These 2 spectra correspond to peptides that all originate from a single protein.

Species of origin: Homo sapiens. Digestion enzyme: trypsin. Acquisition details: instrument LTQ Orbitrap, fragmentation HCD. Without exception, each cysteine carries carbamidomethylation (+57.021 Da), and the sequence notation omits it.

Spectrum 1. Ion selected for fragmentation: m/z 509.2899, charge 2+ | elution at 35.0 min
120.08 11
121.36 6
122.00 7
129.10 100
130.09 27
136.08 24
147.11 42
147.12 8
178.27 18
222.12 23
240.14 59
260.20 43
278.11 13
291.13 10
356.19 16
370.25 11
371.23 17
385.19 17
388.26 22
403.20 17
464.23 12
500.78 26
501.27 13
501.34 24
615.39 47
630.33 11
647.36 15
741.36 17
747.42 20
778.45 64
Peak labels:
129.10  y(1)-18
130.09  y(1)-17
136.08  imm. Y
147.11  y(1)
222.12  b(2)-18
240.14  b(2)
260.20  y(2)
278.11  YN internal
356.19  NLQ internal
370.25  y(3)-18
371.23  y(3)-17
385.19  b(3)-18
388.26  y(3)
403.20  b(3)
500.78  precursor-17^2
501.34  y(4)
615.39  y(5)
630.33  b(5)
741.36  b(6)-17
778.45  y(6)
Proposed sequence: (-17.03)-QKYNLQLK
Confidence: confident, 99%

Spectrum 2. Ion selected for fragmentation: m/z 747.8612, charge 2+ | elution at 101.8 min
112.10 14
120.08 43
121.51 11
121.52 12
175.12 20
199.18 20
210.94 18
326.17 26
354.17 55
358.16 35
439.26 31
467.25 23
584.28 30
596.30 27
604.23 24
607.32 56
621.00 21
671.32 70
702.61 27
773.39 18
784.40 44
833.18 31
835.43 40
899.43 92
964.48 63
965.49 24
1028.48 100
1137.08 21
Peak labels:
175.12  y(1)
326.17  a(3)
354.17  b(3)
358.16  IED internal
439.26  a(4)
467.25  b(4)
584.28  y(4)
596.30  b(5)
607.32  y(5)-64
671.32  y(5)
784.40  y(6)
899.43  y(7)
964.48  y(8)-64
1028.48  y(8)
Proposed sequence: (-17.03)-QEIIEDLSYM(+15.99)VR
Confidence: confident, 99%

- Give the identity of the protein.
  Protein argonaute-1 (AGO1, Q9UL18).

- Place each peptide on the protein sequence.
  QKYNLQLK (312-319), QEIIEDLSYMVR (634-645).

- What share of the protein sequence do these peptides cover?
  20 of 857 residues covered (2%).